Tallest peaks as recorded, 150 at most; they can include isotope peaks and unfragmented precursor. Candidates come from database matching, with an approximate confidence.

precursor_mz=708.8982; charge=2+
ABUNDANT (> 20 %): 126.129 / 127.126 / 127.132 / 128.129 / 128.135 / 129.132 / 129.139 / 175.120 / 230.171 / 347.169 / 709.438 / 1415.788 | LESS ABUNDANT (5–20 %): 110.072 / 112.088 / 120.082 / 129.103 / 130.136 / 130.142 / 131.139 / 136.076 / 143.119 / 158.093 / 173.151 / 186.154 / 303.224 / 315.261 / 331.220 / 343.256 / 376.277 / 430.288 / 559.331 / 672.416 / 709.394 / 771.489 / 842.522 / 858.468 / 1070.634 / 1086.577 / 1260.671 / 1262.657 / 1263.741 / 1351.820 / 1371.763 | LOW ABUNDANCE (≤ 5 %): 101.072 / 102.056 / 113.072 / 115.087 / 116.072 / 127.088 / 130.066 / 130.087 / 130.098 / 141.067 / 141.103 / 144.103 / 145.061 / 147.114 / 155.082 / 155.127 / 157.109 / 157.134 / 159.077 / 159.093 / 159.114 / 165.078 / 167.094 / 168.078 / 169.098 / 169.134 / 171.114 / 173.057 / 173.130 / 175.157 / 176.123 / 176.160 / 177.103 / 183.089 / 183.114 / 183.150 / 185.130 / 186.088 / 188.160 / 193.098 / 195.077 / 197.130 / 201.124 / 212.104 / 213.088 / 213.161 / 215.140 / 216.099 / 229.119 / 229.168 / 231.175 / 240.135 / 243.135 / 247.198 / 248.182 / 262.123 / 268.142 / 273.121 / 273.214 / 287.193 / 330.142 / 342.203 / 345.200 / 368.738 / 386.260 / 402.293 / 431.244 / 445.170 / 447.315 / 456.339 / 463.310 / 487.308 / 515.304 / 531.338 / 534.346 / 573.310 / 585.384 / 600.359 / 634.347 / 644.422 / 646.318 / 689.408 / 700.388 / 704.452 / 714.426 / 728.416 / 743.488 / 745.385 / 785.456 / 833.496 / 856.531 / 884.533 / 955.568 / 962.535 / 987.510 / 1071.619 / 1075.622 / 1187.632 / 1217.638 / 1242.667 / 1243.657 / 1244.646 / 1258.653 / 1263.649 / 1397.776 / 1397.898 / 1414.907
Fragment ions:
y1: 175.120
y3: 347.169
y6: 646.318
y7: 745.385
y8: 858.468
y9: 987.510
y10: 1086.577
b1: 331.220
b2: 430.288
b3: 559.331
b4: 672.416
b5: 771.489
b6: 842.522
b8: 1070.634
y1-18: 157.109
y1-17: 158.093
y2-17: 273.121
y3-17: 330.142
y4-17: 445.170
a1: 303.224
a2: 402.293
a3: 531.338
a4: 644.422
a5: 743.488
parent-17(2+): 700.388
int(VEL): 342.203
Imm-E: 102.056
Imm-R-17: 112.088
tag ion: 230.171
reporter ion: 126.129
reporter ion: 127.126
reporter ion: 127.132
reporter ion: 128.129
reporter ion: 128.135
reporter ion: 129.132
reporter ion: 129.139
reporter ion: 130.136
reporter ion: 130.142
reporter ion: 131.139
y1 isotope: 176.123
tag ion isotope: 231.175
Peptide call: [+229.1629]-TVELVALDGDR
Probability correct: 99%
Precursor error: -0.3 ppm
Protein: Urease subunit beta (ureB, Q0KCP7)
Species: Cupriavidus necator
Neutral mass: 1415.782 Da

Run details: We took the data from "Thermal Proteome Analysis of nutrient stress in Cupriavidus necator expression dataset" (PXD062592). Sample origin: Cupriavidus necator H16. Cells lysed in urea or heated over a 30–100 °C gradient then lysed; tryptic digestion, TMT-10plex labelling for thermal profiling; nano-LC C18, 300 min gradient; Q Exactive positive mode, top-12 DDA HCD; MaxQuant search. Recorded for this sample: strain: H16; material: cells. Cleavage enzyme: trypsin. The instrument in this experiment was Q Exactive. Fragment peaks have been charge-reduced to 1+ wherever their charge could be determined.